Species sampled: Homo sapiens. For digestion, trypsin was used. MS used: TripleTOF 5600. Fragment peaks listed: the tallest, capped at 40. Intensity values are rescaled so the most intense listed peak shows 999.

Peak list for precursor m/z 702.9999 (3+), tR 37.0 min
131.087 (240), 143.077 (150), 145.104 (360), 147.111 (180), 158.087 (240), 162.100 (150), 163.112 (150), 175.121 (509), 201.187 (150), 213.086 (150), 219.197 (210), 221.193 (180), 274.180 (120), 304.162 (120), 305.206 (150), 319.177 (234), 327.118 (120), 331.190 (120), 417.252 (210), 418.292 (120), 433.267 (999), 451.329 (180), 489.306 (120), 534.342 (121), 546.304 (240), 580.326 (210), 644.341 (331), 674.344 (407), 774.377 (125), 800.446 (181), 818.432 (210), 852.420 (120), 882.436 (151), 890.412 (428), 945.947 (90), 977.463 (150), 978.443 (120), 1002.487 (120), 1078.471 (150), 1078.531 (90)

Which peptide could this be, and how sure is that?
[iTRAQ8plex]-QM[Oxidation]QSSFTSSEQELER
ID confidence: firm, 99%
Alternative assignments: -

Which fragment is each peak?
175.121 [y1 +R], 304.162 [y2 +E], 417.252 [y3 +L], 674.344 [y5 +QE], 890.412 [y7 +SE], 977.463 [y8 +S], 433.267 [b1 +[iTRAQ8plex]-Q], 882.436 [b5], 818.432 [b5-CH4SO]